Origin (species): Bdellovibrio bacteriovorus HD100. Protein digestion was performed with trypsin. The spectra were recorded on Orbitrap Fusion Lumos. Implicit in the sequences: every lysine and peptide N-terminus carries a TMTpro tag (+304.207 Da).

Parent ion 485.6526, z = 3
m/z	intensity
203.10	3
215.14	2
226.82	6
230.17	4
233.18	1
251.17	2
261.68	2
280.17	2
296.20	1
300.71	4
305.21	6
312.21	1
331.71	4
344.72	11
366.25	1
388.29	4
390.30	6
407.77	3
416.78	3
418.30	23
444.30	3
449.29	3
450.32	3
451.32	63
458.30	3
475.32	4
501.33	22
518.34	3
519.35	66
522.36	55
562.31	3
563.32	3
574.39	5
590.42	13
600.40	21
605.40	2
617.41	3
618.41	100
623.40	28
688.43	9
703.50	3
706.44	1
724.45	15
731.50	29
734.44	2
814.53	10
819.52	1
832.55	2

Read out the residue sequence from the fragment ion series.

The precursor sits at m/z 485.6526 with charge 3+, so the neutral mass is 1453.936 Da.

Here is the y series, read from the C-terminus and starting from water plus a proton (19.018):
y1 451.32: +432.30 = K(+304.21)
y2 522.36: +71.04 = A
y3 623.40: +101.04 = T
y4 724.45: +101.05 = T
MH+ - last y ion: 730.49 = a stretch of undetermined residues

The b ions, taken from the N-terminus, build up from a proton (1.007):
b1 418.30: +417.29 = L/I with the terminal +304.21
b2 519.35: +101.05 = T
b3 618.41: +99.06 = V
b4 731.50: +113.09 = L/I
b5 832.55: +101.05 = T
Gap between the last b ion and the whole peptide (MH+, less water): 604.38 = a stretch of undetermined residues

Answer: the peptide is ITVLTTAK, with calculated mass 1453.937 Da. These steps cannot tell L from I.

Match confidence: 99%
Peak annotations:
451.32	y1
522.36	y2
261.68	y2²⁺
623.40	y3
312.21	y3²⁺
724.45	y4
418.30	b1
519.35	b2
618.41	b3
731.50	b4
832.55	b5
605.40	y3-H2O
706.44	y4-H2O
819.52	y5-H2O
501.33	b2-H2O
600.40	b3-H2O
814.53	b5-H2O
390.30	a1
590.42	a3
703.50	a4
203.10	TT internal
215.14	LT internal
305.21	cleaved tag